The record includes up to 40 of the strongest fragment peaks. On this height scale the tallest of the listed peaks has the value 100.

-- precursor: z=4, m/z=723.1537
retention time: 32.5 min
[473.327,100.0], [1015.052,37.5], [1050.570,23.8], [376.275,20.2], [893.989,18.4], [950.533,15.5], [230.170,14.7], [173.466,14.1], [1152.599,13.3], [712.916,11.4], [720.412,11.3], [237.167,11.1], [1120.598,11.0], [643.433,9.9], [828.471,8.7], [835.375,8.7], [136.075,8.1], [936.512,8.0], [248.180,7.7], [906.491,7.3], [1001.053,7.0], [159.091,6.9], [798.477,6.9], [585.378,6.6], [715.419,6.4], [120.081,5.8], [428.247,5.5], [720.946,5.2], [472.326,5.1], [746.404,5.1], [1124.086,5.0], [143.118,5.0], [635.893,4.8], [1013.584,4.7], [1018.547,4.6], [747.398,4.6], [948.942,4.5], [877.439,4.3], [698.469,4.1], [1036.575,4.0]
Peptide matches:
1. (tmt)-LIEIGNSGIFRPEMLEAM(ox)GLPK(tmt) (prob. 0.99)
Mods: a TMT 6/10/11-plex tag on the N-terminus, oxidation on M18 and a TMT 6/10/11-plex tag on K22
Formula: C124[13C]8H219N29[15N]2O36S2
Calculated monoisotopic mass: 2888.5910 Da
Precursor mass error: -1.8 ppm
Backbone bonds with an ion: 13 of 21
Source protein: Phenylalanine--tRNA ligase alpha subunit (CTHT_0027130, G0S6W7)
Residues whose order the peaks leave open: L1-E3, G5-G8, I9-R11, P12-E13
Matched peaks: immonium F = 120.08, whole tag = 230.17, y2++ = 237.17, y1 = 376.28, y2 = 473.33, b3 = 585.38, y4 = 643.43, b4 = 698.47, b11++ = 715.42, b13++ = 828.47, b14++ = 893.99, b15++ = 950.53, b8 = 1013.58, b16++ = 1015.05, b17++ = 1050.57, b18++ = 1124.09, b19++ = 1152.60

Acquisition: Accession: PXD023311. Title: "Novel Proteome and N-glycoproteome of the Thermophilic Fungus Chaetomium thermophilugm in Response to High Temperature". The sample comes from Thermochaetoides thermophila. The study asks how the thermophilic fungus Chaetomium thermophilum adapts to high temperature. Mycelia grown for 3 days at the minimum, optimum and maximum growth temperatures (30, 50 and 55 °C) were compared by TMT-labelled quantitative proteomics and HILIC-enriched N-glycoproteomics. Recorded for this sample: strain: CGMCC 3.17990; material: mycelium; medium: CCM medium; time: 3 days growth; temperature: 30, 50 and 55 °C mixed in one TMT set; fraction: 16. The proteins had been digested by trypsin. Note that the data were acquired on Q Exactive Plus with HCD fragmentation.